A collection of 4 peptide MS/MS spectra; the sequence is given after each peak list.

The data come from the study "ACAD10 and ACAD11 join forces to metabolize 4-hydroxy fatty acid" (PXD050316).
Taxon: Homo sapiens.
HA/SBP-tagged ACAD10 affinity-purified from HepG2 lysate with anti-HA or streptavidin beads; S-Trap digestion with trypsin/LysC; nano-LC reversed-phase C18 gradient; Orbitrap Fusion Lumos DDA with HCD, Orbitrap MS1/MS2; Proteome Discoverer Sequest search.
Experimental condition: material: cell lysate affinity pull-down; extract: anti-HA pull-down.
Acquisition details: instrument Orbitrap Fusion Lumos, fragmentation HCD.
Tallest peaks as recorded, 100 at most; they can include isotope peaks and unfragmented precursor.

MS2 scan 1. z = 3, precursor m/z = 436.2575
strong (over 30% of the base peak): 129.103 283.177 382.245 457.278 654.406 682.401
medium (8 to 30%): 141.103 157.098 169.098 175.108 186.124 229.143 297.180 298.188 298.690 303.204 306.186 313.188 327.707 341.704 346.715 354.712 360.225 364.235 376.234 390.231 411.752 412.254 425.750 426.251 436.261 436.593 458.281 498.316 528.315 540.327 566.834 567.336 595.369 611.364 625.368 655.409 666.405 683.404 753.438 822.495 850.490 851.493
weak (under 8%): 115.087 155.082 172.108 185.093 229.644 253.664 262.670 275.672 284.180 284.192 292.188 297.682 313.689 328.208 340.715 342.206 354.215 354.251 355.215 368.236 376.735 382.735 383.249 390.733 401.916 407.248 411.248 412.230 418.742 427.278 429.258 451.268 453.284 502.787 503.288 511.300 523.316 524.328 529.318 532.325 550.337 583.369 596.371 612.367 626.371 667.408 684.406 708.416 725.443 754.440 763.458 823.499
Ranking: {"SPARKAAPAPGKVG": "99%"}
Modifications: none; Species: Homo sapiens; Measured neutral mass: 1305.751 Da; Specificity: one end was not made by the enzyme
Explained peaks:
internal PA-CO	141.103
internal PG	155.082
a(2)+	157.098
internal PA	169.098
y(2)+	175.108
b(2)+	185.093
internal GK	186.124
y(5)++	229.143
y(5)++ M+1	229.644
internal PGK	283.177
internal PGK M+1	284.180
b(6)-H2O++	297.180
b(6)-H2O++ M+1	297.682
y(3)+	303.204
b(6)++	306.186
y(7)++	313.188
y(7)++ M+1	313.689
b(7)++	341.704
b(7)++ M+1	342.206
internal APGK	354.215
y(4)+	360.225
internal PGKV	382.245
internal PGKV M+1	383.249
b(8)++	390.231
b(8)++ M+1	390.733
y(13)+++	407.248
b(4)+	412.230
b(9)++	425.750
b(9)++ M+1	426.251
internal ARKA	427.278
precursor+++	436.261
precursor+++ M+1	436.593
internal PAPGK	451.268
y(5)+	457.278
y(5)+ M+1	458.281
b(11)++	502.787
b(11)++ M+1	503.288
internal PARKA	524.328
y(6)+	528.315
y(6)+ M+1	529.318
b(5)+	540.327
internal PAPGKV	550.337
b(12)++	566.834
b(12)++ M+1	567.336
a(6)+	583.369
internal PARKAA	595.369
internal PARKAA M+1	596.371
b(6)+	611.364
b(6)+ M+1	612.367
y(7)+	625.368
y(7)+ M+1	626.371
a(7)+	654.406
a(7)+ M+1	655.409
b(7)+	682.401
b(7)+ M+1	683.404
b(7)+ M+2	684.406
a(9)+	822.495
a(9)+ M+1	823.499
b(9)+	850.490
b(9)+ M+1	851.493

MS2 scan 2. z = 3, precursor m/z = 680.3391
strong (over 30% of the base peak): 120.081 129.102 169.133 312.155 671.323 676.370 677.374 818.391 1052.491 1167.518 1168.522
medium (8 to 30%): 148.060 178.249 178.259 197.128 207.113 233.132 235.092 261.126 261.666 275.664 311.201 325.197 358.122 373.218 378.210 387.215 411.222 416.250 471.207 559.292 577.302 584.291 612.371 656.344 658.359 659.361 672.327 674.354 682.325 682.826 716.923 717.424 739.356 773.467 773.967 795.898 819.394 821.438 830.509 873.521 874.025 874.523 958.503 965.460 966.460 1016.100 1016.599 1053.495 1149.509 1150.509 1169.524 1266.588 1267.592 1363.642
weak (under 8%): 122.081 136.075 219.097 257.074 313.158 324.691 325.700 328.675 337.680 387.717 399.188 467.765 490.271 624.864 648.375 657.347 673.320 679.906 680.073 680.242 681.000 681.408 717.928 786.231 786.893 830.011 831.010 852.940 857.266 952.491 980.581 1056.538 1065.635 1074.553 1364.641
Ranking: {"M(ox)LKTSVPVDSFFSLLTSE and a sodium ion in place of a proton (+21.982 Da), position not fixed by the fragments": "90%"}
Species: Homo sapiens; Measured neutral mass: 2037.995 Da
Explained peaks:
imm F	120.081
b(2)-CH4SO+	197.128
a(2)+	233.132
y(2)+	257.074
b(2)+	261.126
internal PVD	312.155
internal PVD M+1	313.158
y(3)+	358.122
b(7)-H2O++	378.210
b(7)++	387.215
b(7)++ M+1	387.717
internal PVDS	399.188
internal VPVD	411.222
internal KTSV	416.250
y(4)+	471.207
b(4)+	490.271
b(5)-H2O+	559.292
b(5)+	577.302
y(5)+	584.291
b(6)-CH4SO+	612.371
a(6)+	648.375
b(6)-H2O+	658.359
b(6)-H2O+ M+1	659.361
y(6)+	671.323
y(6)+ M+1	672.327
b(6)+	676.370
b(6)+ M+1	677.374
y(7)+	818.391
y(7)+ M+1	819.394
y(8)+	965.460
y(8)+ M+1	966.460
y(9)+	1052.491
y(9)+ M+1	1053.495
b(10)-H2O+	1056.538
b(10)+	1074.553
y(10)-H2O+	1149.509
y(10)-H2O+ M+1	1150.509
y(10)+	1167.518
y(10)+ M+1	1168.522
y(10)+ M+2	1169.524
y(11)+	1266.588
y(11)+ M+1	1267.592
y(12)+	1363.642
y(12)+ M+1	1364.641

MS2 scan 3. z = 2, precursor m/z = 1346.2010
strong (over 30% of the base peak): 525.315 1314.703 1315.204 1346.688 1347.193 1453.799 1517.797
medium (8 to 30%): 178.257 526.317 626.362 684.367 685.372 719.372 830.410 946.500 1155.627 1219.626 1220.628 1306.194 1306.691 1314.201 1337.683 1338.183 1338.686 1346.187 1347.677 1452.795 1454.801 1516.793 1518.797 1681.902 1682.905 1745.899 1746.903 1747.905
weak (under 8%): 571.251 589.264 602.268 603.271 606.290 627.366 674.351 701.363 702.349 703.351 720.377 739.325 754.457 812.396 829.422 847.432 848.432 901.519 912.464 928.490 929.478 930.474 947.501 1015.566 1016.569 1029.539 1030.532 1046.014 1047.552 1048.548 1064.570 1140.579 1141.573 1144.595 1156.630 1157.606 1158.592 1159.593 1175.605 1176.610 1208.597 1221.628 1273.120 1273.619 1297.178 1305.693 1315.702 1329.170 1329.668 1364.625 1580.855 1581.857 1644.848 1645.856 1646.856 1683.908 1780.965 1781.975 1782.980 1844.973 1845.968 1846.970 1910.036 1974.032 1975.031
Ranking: {"FGSLSNLQVTQPTVGM(ox)NFKTPRGPV": "99%"}
Modifications: oxidation on M16; Species: Homo sapiens; Measured neutral mass: 2690.387 Da; Specificity: one end was not made by the enzyme
Explained peaks:
y(5)+	525.315
y(5)+ M+1	526.317
b(6)-NH3+	589.264
b(6)+	606.290
y(6)+	626.362
y(6)+ M+1	627.366
b(7)-H2O+	701.363
b(7)-NH3+	702.349
b(7)-NH3+ M+1	703.351
b(7)+	719.372
b(7)+ M+1	720.377
y(7)+	754.457
b(8)-H2O+	829.422
b(8)-NH3+	830.410
b(8)+	847.432
b(8)+ M+1	848.432
y(8)+	901.519
b(9)-H2O+	928.490
b(9)-NH3+	929.478
b(9)-NH3+ M+1	930.474
b(9)+	946.500
b(9)+ M+1	947.501
y(9)+	1015.566
y(9)+ M+1	1016.569
b(10)-H2O+	1029.539
b(10)+	1047.552
b(10)+ M+1	1048.548
y(10)-H2O+	1144.595
y(11)-CH4SO+	1155.627
y(11)-CH4SO+ M+1	1156.630
b(11)+	1175.605
b(11)+ M+1	1176.610
y(11)+	1219.626
y(11)+ M+1	1220.628
y(11)+ M+2	1221.628
precursor-CH4SO++	1314.201
precursor-NH3++	1337.683
precursor-NH3++ M+1	1338.183
precursor-NH3++ M+2	1338.686
y(14)-CH4SO+	1452.795
y(14)-CH4SO+ M+1	1453.799
y(14)-CH4SO+ M+2	1454.801
y(14)+	1516.793
y(14)+ M+1	1517.797
y(14)+ M+2	1518.797
y(15)-CH4SO+	1580.855
y(15)-CH4SO+ M+1	1581.857
y(15)+	1644.848
y(15)+ M+1	1645.856
y(15)+ M+2	1646.856
y(16)-CH4SO+	1681.902
y(16)-CH4SO+ M+1	1682.905
y(16)-CH4SO+ M+2	1683.908
y(16)+	1745.899
y(16)+ M+1	1746.903
y(16)+ M+2	1747.905
y(17)-CH4SO+	1780.965
y(17)-CH4SO+ M+1	1781.975
y(17)-CH4SO+ M+2	1782.980
y(17)+	1844.973
y(17)+ M+1	1845.968
y(17)+ M+2	1846.970

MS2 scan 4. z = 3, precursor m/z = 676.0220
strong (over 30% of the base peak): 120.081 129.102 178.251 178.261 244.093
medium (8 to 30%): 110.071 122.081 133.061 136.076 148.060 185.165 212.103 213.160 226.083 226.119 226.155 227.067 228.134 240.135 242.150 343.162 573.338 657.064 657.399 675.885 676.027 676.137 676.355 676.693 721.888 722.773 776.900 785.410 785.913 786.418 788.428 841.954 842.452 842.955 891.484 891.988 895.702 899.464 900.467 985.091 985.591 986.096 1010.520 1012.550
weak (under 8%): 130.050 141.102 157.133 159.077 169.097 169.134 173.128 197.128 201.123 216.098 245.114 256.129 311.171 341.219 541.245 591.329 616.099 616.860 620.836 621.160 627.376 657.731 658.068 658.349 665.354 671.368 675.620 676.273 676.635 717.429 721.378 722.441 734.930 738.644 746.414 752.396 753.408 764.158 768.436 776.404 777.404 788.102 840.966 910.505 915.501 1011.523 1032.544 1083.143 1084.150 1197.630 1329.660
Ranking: {"DQVIQLMNAIFSKKNFE via the M+1 peak": "99%"}
Modifications: none; Species: Homo sapiens; Measured neutral mass: 2025.044 Da (M+1 peak)
Explained peaks:
imm F	120.081
y(1)-H2O+	130.050
y(1)+	148.060
a(2)+	216.098
b(2)-H2O+	226.083
b(2)-NH3+	227.067
b(2)+	244.093
internal QVI	341.219
b(3)+	343.162
y(12)++	721.378
y(6)+	752.396
y(13)-H2O++	776.404
y(13)-NH3++	776.900
y(13)-NH3++ M+1	777.404
y(13)++	785.410
y(13)++ M+1	785.913
y(13)++ M+2	786.418
y(14)++	841.954
y(14)++ M+1	842.452
y(14)++ M+2	842.955
y(15)++	891.484
y(15)++ M+1	891.988
y(7)+	899.464
y(7)+ M+1	900.467
y(8)+	1012.550
y(10)+	1197.630